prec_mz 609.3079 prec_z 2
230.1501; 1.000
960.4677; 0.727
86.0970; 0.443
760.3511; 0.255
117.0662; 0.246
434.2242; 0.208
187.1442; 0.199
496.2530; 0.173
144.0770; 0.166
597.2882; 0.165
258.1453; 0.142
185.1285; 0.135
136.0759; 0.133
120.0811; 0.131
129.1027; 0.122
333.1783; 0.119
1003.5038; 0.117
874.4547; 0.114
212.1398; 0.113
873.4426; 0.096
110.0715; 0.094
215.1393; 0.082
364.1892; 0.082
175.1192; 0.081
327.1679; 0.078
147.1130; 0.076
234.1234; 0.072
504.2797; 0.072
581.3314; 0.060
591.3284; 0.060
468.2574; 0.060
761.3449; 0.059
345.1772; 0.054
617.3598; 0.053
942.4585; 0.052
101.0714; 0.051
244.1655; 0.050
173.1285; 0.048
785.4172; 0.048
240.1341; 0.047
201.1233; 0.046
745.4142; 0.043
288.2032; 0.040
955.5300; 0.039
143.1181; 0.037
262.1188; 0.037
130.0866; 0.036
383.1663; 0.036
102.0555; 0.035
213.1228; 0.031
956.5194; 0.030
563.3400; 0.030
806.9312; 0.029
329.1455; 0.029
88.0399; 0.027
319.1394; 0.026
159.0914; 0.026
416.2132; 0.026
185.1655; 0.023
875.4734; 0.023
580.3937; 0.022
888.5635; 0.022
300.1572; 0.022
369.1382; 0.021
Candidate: [Carbamidomethyl]-SISLYYTGEK (60%)
Peak identities: 230.1501: a2 | 960.4677: y8 | 86.0970: Imm-L/I | 760.3511: y6 | 117.0662: a1 | 434.2242: y4 | 597.2882: y5 | 258.1453: b2 | 136.0759: Imm-Y | 129.1027: y1-H2O | 333.1783: y3 | 873.4426: y7 | 364.1892: internal SLY | 327.1679: b3-H2O | 147.1130: y1 | 345.1772: b3 | 942.4585: b8 | 173.1285: internal IS-CO | 240.1341: b2-H2O | 201.1233: internal IS | 130.0866: y1-NH3 | 102.0555: Imm-E | 416.2132: y4-H2O

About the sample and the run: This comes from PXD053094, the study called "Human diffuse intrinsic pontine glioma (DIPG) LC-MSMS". Material from Homo sapiens was analysed. Conditions of this sample: material: anti-Flag immunoprecipitate from whole-cell lysate; extract: Flag affinity pull-down, SDS-PAGE gel bands. Cleavage enzyme: trypsin. Tandem mass spectra were obtained on Q Exactive HF by means of HCD fragmentation.